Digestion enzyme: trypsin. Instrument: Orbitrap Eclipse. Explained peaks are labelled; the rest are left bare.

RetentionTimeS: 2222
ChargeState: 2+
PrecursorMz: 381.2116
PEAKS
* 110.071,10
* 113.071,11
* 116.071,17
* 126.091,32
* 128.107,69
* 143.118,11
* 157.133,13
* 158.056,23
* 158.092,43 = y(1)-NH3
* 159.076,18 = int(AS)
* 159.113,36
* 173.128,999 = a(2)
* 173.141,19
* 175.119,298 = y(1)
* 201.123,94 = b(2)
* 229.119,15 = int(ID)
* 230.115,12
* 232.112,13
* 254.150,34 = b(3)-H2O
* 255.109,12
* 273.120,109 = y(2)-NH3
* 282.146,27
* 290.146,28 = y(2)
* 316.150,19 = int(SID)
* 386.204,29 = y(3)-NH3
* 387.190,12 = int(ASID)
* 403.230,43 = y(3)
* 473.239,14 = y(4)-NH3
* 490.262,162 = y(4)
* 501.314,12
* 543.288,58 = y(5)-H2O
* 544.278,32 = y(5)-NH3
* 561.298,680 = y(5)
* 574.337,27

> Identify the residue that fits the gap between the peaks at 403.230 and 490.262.
For a gap of 87.032, the match is serine (S), with residue mass 87.032.

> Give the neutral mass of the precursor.
Computed: 760.409 Da. Method: (m/z − 1.00728) × 2.

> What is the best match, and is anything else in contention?
SIASIDR
Confidence: 99%